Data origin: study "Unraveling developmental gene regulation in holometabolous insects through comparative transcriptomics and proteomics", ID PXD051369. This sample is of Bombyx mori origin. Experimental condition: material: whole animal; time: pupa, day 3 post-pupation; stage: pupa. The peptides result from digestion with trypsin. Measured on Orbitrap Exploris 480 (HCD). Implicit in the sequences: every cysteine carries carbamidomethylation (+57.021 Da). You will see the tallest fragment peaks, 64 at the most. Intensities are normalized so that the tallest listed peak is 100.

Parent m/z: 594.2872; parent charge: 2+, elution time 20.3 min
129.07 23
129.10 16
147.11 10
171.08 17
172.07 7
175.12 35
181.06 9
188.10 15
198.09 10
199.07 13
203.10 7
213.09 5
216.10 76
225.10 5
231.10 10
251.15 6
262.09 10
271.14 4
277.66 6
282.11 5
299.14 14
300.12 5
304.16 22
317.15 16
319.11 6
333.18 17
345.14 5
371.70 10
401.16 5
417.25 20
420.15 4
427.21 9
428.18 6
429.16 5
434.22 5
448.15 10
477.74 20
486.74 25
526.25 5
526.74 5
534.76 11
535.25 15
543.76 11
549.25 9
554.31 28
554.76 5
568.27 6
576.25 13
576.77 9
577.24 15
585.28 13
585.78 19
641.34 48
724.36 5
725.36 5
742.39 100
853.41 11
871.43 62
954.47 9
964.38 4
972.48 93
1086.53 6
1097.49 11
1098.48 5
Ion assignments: y1 175.12 | a2 188.10 | b2-18 198.09 | b2-17 199.07 | internal TE-28 203.10 | internal TE-18 213.09 | b2 216.10 | internal SH 225.10 | internal TE 231.10 | internal HI 251.15 | b3-18 299.14 | b3-17 300.12 | y2 304.16 | b3 317.15 | internal NTE 345.14 | y6^2 371.70 | y3 417.25 | y7-18^2 427.21 | b4-18 428.18 | b4-17 429.16 | y8-18^2 477.74 | y8^2 486.74 | y9-18^2 534.76 | y9-17^2 535.25 | y9^2 543.76 | y4 554.31 | parent-18^2 585.28 | parent-17^2 585.78 | y5 641.34 | y6-17 725.36 | y6 742.39 | y7 871.43 | y8-18 954.47 | y8 972.48 | y9 1086.53
ID: TNTETSHIER
ID confidence: very strong, 99%
Runners-up: none
Precursor mass error: +1.7 ppm
Intensity explained: 75%
Bond coverage: 9 of 9
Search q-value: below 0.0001
From protein: Phenoloxidase-activating factor 2 (A0A8R2HRU0)
Location: 356-365
Neutral mass: 1186.560 Da